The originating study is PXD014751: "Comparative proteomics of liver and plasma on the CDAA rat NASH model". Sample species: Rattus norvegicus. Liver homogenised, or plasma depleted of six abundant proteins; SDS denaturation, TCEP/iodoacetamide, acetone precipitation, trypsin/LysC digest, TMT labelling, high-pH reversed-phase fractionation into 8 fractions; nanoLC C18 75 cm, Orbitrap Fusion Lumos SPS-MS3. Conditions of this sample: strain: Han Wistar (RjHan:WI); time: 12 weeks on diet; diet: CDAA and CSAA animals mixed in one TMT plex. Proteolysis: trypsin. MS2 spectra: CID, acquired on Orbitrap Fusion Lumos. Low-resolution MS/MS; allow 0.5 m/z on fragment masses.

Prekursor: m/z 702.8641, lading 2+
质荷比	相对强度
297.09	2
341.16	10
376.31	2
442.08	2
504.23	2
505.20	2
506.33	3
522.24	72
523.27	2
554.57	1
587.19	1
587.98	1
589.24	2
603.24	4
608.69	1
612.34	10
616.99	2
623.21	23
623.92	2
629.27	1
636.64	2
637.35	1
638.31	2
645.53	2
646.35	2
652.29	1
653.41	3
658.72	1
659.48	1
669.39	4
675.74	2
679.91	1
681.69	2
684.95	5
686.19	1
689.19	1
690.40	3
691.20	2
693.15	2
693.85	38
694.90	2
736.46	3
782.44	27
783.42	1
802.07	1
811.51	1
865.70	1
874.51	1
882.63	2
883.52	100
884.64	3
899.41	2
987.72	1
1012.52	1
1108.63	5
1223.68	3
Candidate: (+229.16)-YLYLTPQDY
Posterior probability: 99%
Mods: a TMT 6/10/11-plex tag on the N-terminus | Elemental formula: C65[13C]4H98N11[15N]O19 | Precursor error: -2.8 ppm | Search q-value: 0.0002 | Observed mass: 1403.714 Da
Peak identities:
- y_2, 297.09
- b_2, 506.33
- y_4, 522.24
- y_4 M+1, 523.27
- y_5, 623.21
- b_3, 669.39
- p-H2O++, 693.85
- y_6, 736.46
- b_4, 782.44
- b_4 M+1, 783.42
- b_5, 883.52
- b_5 M+1, 884.64
- b_7, 1108.63
- b_8, 1223.68